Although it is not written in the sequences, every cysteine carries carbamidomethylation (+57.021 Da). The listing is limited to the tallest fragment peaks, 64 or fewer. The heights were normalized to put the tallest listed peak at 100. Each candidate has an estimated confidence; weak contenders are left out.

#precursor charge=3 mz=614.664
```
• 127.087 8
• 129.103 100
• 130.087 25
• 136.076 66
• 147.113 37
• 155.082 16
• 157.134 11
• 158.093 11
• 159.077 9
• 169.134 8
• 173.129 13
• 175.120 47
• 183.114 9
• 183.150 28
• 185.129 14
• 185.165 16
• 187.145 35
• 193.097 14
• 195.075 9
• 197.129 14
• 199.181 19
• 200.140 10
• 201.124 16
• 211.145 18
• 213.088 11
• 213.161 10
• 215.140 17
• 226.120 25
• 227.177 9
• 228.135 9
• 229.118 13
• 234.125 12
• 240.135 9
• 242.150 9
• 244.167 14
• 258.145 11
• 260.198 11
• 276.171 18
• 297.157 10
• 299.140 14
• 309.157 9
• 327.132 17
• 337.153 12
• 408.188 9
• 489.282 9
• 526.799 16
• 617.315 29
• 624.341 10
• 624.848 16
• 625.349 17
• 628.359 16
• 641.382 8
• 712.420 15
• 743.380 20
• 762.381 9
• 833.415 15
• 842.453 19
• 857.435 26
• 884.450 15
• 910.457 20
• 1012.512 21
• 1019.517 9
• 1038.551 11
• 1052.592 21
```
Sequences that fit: {"[Gln->pyro-Glu]-QAGPASVPLKTEEEFKK": "90%"}
Modifications: cyclisation to pyroglutamate on the N-terminus | Elemental formula: C83H132N20O27 | Source protein: Protein disulfide-isomerase (PDIA3, H0VBS1) | Neutral mass: 1840.970 Da | Order not fixed by the main ion series: Q1-P4, S6-V7, P8-L9, T11-K16
Annotation: 129.10 (y1-H2O), 130.09 (y1-NH3), 147.11 (y1), 155.08 (a2), 309.16 (a4), 337.15 (b4), 408.19 (b5), 624.85 (y10++), 625.35 (y10++ M+1), 910.46 (y7), 1038.55 (y8)

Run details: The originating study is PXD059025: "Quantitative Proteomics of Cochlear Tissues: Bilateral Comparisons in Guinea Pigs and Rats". Organisms in this study: Rattus norvegicus and Cavia porcellus. For digestion, trypsin was used. How were the spectra acquired? On Q Exactive, using HCD.